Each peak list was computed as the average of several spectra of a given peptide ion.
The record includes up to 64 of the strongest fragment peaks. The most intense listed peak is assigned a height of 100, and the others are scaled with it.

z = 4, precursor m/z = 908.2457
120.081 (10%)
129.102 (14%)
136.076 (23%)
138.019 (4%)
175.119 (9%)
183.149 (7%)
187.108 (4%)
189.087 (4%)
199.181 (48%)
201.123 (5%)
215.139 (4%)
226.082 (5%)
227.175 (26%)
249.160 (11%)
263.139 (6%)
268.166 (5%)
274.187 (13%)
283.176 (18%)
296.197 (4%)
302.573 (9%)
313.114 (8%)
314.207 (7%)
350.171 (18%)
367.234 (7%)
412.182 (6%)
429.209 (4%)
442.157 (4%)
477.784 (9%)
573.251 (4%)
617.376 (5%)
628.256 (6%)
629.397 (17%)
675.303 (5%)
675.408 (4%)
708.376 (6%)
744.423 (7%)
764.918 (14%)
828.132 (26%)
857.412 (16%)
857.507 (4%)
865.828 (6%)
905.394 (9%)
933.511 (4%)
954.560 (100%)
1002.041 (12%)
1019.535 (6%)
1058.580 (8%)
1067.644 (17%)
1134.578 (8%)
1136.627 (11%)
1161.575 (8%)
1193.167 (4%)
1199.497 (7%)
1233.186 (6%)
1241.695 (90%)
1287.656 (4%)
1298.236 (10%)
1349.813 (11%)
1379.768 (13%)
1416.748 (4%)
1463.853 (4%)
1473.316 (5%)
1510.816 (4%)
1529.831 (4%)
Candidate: ILSENESVYIPLGVIHC[Carbamidomethyl]LENPGKIPLDLIEVR (prob. 99%)
PTMs: carbamidomethylation on C17
Calculated mass: 3628.9539 Da
Matched intensity: 75%
Residues the ladder does not order: E4-V8, G13-V14, C17-L18, P21-K23, L28-E30
Marked peaks: immonium Y at 136.076; y1 at 175.119; int SV at 187.108; a2 at 199.181; int LS at 201.123; b2 at 227.175; int VY at 263.139; int PLG at 268.166; y2 at 274.187; int PGK at 283.176; b3-H2O at 296.197; b3 at 314.207; int SVY at 350.171; int PLGV at 367.234; y8²⁺ at 477.784; int PLGVIH at 617.376; y5 at 629.397; y12²⁺ at 675.408; y6 at 744.423; y22³⁺ at 828.132; y7 at 857.507; y23³⁺ at 865.828; y16²⁺ at 933.511; y8 at 954.560; y17²⁺ at 1002.041; b18²⁺ at 1019.535; y18²⁺ at 1058.580; y9 at 1067.644; y20²⁺ at 1136.627; y21²⁺ at 1193.167; y22-NH3²⁺ at 1233.186; y22²⁺ at 1241.695; y23²⁺ at 1298.236; y12 at 1349.813; y24²⁺ at 1379.768; y13 at 1463.853

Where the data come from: The biological source of the sample is Escherichia coli. Fragmentation type: HCD.